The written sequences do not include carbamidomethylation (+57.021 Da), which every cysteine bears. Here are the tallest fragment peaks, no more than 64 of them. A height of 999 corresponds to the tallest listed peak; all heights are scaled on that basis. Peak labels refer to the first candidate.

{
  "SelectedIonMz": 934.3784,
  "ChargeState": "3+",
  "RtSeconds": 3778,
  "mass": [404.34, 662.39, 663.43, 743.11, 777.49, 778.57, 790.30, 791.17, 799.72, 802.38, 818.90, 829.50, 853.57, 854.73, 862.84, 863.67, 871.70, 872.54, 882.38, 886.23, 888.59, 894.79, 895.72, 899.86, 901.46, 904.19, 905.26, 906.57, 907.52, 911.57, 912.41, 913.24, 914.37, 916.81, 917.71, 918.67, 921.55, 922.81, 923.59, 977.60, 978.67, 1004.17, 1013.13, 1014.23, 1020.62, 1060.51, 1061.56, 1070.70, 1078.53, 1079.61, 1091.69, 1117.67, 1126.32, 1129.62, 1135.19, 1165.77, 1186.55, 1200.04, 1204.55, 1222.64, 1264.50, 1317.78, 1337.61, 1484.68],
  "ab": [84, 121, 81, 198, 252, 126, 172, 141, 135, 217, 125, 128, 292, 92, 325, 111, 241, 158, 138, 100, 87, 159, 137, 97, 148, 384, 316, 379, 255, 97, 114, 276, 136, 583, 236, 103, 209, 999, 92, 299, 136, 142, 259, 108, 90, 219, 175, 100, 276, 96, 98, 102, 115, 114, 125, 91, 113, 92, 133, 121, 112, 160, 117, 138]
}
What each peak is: 404.34 y3 +QTR, 662.39 y5 +EE, 777.49 y6 +D, 906.57 y7 +E, 977.60 y8 +A, 1078.53 y9 +T, 1165.77 y10 +S, 1222.64 y11 +G, 1337.61 y12 +N[Deamidated], 1484.68 y13 +M[Oxidation], 743.11 y13++, 799.72 y14++ +I, 871.70 y16++ +GS, 1129.62 y20++, 802.38 b6, 1060.51 b8 +EE, 1117.67 b9 +G, 1204.55 b10 +S, 1317.78 b11 +I, 818.90 b14++ +M[Oxidation]N[Deamidated]G, 913.24 b16++ +ST, 1013.13 b18++ +AE, 1070.70 b19++ +D, 1135.19 b20++ +E, 888.59 y7-H2O, 1186.55 b10-H2O, 853.57 b15-H2O++, 904.19 b16-H2O++, 1004.17 b18-H2O++, 778.57 y6 M+1, 907.52 y7 M+1, 978.67 y8 M+1, 1061.56 b8 M+1, 1079.61 y9 M+1
Interpretation: REEEEEEEGSIM[Oxidation]N[Deamidated]GSTAEDEEQTR
P(correct): 0.99
Runners-up: none
Modifications: oxidation on M12 and deamidation on N13
Formula: C107H169N31O55S
Calculated mass: 2800.1101 Da
Precursor mass error: +1.2 ppm
Explained intensity: 53%
Protein's organism: Homo sapiens
Measured neutral mass: 2800.113 Da

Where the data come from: Sample from Homo sapiens. The study compares the proteome of ruptured (ulcerated) regions of human carotid atherosclerotic plaques with stable plaque tissue from the same specimens, using the PROTOMAP approach. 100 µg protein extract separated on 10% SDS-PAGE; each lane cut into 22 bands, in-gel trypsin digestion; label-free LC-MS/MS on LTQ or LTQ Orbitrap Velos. Experimental condition: material: carotid atherosclerotic plaque tissue; clinical group: carotid atherosclerosis; method: SDS-PAGE in-gel tryptic digest, label-free LC-MS/MS; fraction: gel band 6. Enzyme used for proteolysis: trypsin. The spectra were recorded with CID fragmentation. Fragments were measured at unit resolution, so match them within 0.5 m/z.